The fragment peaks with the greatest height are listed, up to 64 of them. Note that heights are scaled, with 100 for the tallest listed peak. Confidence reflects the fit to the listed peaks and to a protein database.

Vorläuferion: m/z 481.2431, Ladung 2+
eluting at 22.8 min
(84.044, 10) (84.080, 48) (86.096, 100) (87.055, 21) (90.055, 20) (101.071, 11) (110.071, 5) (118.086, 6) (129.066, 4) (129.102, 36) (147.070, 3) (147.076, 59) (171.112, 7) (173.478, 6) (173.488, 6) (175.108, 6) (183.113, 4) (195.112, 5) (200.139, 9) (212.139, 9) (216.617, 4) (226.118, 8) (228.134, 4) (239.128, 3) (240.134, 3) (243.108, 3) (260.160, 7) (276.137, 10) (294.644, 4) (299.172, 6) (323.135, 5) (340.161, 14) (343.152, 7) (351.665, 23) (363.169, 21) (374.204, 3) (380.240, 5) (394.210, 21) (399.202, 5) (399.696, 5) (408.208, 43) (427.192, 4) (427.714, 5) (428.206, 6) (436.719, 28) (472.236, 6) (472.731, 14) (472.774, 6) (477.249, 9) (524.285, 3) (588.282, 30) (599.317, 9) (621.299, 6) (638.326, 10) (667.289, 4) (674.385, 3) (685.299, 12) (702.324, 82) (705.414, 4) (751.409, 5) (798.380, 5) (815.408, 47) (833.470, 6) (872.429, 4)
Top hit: KM(+15.99)SPQNIGA
Match confidence: firm
Modified residues: oxidation on M2; Molecular formula: C39H68N12O14S; Precursor error: +1.9 ppm; Matched intensity: 83%; Backbone bonds with an ion: 6 of 8; Source protein: AT-rich interactive domain-containing protein 5B (ARID5B, Q14865); Location: 1000-1008; Taxon: Homo sapiens
Identified fragments:
(84.044, 10)[imm(Q-NH3)] (84.080, 48)[imm(K-NH3)] (86.096, 100)[imm(L/I)] (87.055, 21)[imm(N)] (90.055, 20)[y1+] (101.071, 11)[imm(Q)] (110.071, 5)[unknown] (118.086, 6)[unknown] (129.066, 4)[y2-H2O+] (129.102, 36)[unknown] (147.070, 3)[unknown] (147.076, 59)[y2+] (171.112, 7)[int(IG)] (173.478, 6)[unknown] (173.488, 6)[unknown] (175.108, 6)[unknown] (183.113, 4)[unknown] (195.112, 5)[unknown] (200.139, 9)[int(NI-CO)] (212.139, 9)[b2-CH4SO+] (216.617, 4)[unknown] (226.118, 8)[int(PQ)] (228.134, 4)[int(NI)] (239.128, 3)[unknown] (240.134, 3)[unknown] (243.108, 3)[int(QN)] (260.160, 7)[y3+] (276.137, 10)[b2+] (294.644, 4)[b5++] (299.172, 6)[b3-CH4SO+] (323.135, 5)[unknown] (340.161, 14)[int(PQN)] (343.152, 7)[b6-NH3++] (351.665, 23)[b6++] (363.169, 21)[b3+] (374.204, 3)[y4+] (380.240, 5)[unknown] (394.210, 21)[unknown] (399.202, 5)[b7-H2O++] (399.696, 5)[b7-NH3++] (408.208, 43)[b7++] (427.192, 4)[int(SPQN)] (427.714, 5)[b8-H2O++] (428.206, 6)[b8-NH3++] (436.719, 28)[b8++] (472.236, 6)[prec-H2O++] (472.731, 14)[prec-NH3++] (472.774, 6)[unknown] (477.249, 9)[unknown] (524.285, 3)[b5-CH4SO+] (588.282, 30)[b5+] (599.317, 9)[y6+] (621.299, 6)[unknown] (638.326, 10)[b6-CH4SO+] (667.289, 4)[unknown] (674.385, 3)[unknown] (685.299, 12)[b6-NH3+] (702.324, 82)[b6+] (705.414, 4)[unknown] (751.409, 5)[b7-CH4SO+] (798.380, 5)[b7-NH3+] (815.408, 47)[b7+] (833.470, 6)[unknown] (872.429, 4)[b8+]

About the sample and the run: Organism(s): Homo sapiens. The study characterises the HLA class I immunopeptidome of an Ewing sarcoma cell line expressing HLA-A*02:01 to find presented epitopes of the tumour-associated antigen LOXHD1. Cells were analysed before and after interferon gamma exposure, and the eluted peptides were fractionated into pools before LC-MS. The sample: run type: fraction series; strain: SK-N-MC expressing HLA-A*02:01; material: cells; health: Ewing sarcoma; treatment: interferon gamma; dose: 100 IU/mL; time: 24 h; extract: HLA class I peptides (bb7.2 immunoprecipitation); fraction: 1. Measurement was carried out with no protease digestion. MS/MS on Orbitrap Fusion, fragmentation by HCD.